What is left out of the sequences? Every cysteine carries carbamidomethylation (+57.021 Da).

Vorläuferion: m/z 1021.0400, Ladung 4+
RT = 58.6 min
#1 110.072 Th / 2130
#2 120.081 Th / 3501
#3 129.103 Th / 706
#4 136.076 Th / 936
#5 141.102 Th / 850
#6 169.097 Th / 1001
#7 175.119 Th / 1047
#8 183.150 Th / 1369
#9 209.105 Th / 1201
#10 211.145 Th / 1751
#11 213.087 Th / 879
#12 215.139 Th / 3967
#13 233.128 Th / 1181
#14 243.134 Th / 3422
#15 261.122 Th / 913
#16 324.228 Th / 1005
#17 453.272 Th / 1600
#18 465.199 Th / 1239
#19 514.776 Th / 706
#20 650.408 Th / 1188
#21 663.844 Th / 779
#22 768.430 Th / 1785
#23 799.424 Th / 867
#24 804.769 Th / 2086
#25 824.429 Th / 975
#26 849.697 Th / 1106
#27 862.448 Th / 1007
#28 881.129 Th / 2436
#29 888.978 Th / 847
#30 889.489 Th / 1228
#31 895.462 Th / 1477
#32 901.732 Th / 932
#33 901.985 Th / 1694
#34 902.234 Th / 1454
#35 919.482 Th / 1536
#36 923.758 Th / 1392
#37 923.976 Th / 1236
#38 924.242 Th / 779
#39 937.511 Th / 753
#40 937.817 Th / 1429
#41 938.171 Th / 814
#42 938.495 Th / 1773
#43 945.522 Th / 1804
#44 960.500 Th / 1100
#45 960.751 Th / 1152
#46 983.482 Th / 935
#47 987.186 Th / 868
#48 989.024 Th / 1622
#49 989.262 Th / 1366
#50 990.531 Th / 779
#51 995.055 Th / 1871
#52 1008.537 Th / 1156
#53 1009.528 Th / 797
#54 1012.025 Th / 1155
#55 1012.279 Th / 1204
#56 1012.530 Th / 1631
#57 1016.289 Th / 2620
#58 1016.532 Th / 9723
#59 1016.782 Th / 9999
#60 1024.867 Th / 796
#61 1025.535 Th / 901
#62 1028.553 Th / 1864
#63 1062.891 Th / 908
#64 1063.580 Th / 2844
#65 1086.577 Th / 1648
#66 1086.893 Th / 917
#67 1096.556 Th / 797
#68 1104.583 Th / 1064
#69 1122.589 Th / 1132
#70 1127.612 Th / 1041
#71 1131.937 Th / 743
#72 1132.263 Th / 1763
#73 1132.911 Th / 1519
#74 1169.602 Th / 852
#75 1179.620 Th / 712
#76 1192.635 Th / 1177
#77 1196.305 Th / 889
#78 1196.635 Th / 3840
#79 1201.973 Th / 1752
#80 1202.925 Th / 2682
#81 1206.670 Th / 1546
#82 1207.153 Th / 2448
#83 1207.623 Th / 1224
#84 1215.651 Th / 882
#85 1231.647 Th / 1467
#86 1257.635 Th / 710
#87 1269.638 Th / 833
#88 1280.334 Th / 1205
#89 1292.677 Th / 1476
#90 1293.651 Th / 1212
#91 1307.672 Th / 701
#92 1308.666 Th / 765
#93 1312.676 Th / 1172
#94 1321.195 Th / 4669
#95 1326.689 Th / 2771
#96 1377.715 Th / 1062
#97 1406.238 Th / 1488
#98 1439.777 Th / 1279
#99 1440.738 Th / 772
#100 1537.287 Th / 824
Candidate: ELFSPLHALNFGIGGDGTQHVLWRLENGELEHIRPK picked at isotope +1 (fairly high, 90%)
PTMs: none | Molecular formula: C185H283N53O52 | Bonds covered: 20 of 35 | Protein: Platelet-activating factor acetylhydrolase IB subunit alpha1 (PAFAH1B3, Q15102) | Species: Homo sapiens | Observed mass: 4080.131 Da (M+1 peak) | Residues the ladder does not order: E1-L2, F3-S4, G15-D16, G17-T18, W23-E26, N27-E31, H32-K36
Assigned peaks: 650.408 is y5; 1192.635 is y10; 888.978 is y14++; 945.522 is y15++; 995.055 is y16++; 1063.580 is y17++; 1127.612 is y18++; 1206.670 is y20++; 804.769 is y20+++; 1292.677 is y22++; 1321.195 is y23++; 881.129 is y23+++; 1377.715 is y24++; 1406.238 is y25++; 937.817 is y25+++; 1024.867 is y27+++; 1131.937 is y30+++; 1169.602 is y31+++; 1201.973 is y32+++; 243.134 is b2; 824.429 is b7; 895.462 is b8; 1008.537 is b9; 1122.589 is b10; 1269.638 is b11; 1326.689 is b12; 663.844 is b12++; 1439.777 is b13; 129.103 is y1-H2O; 1312.676 is y23-NH3++; 990.531 is b9-H2O; 1104.583 is b10-H2O; 1308.666 is b12-H2O; 215.139 is a2; 1016.289 is precursor-H2O++++; 1016.532 is precursor-NH3++++; 183.150 is internal PL-CO; 209.105 is internal HA; 211.145 is internal PL; 110.072 is immonium H; 120.081 is immonium F; 1016.782 is precursor-NH3++++ 13C; 1132.263 is y30+++ 13C

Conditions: The biological source of the sample is Homo sapiens. Protein digestion was performed with trypsin. Fragmentation used: HCD.